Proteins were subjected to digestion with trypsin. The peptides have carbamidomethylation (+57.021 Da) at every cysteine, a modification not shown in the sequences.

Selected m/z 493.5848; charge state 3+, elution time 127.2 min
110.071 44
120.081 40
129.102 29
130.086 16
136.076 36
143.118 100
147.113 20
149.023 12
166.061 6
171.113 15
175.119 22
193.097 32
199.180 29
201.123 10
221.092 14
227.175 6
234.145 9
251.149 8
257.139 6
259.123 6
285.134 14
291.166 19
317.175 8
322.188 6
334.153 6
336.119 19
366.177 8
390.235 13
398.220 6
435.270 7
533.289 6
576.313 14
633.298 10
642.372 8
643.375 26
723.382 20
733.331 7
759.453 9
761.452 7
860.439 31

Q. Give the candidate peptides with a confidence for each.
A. GLGYDIHFWVGSK (99%)

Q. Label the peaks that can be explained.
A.
m/z 143.118: a2
m/z 110.071: H immonium
m/z 120.081: F immonium
m/z 136.076: Y immonium
m/z 193.097: internal-GY-CO
m/z 860.439: y7
m/z 129.102: y1-H2O
m/z 723.382: y6
m/z 147.113: y1
m/z 336.119: internal-GYD
m/z 291.166: y3
m/z 130.086: y1-NH3
m/z 171.113: b2
m/z 576.313: y5
m/z 221.092: internal-GY
m/z 285.134: internal-HF
m/z 390.235: y4
m/z 234.145: y2
m/z 366.177: internal-DIH
m/z 251.149: internal-IH
m/z 334.153: internal-FW
m/z 398.220: internal-IHF
m/z 257.139: internal-HF-CO

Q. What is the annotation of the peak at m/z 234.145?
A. mz=234.145; ion=y2; description=the last 2 residues (SK), charge 1+

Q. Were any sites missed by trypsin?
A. Zero.

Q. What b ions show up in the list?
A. b2.

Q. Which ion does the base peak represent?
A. m/z: 143.118 | Ion: a2 | Description: the first 2 residues (GL), charge 1+, minus CO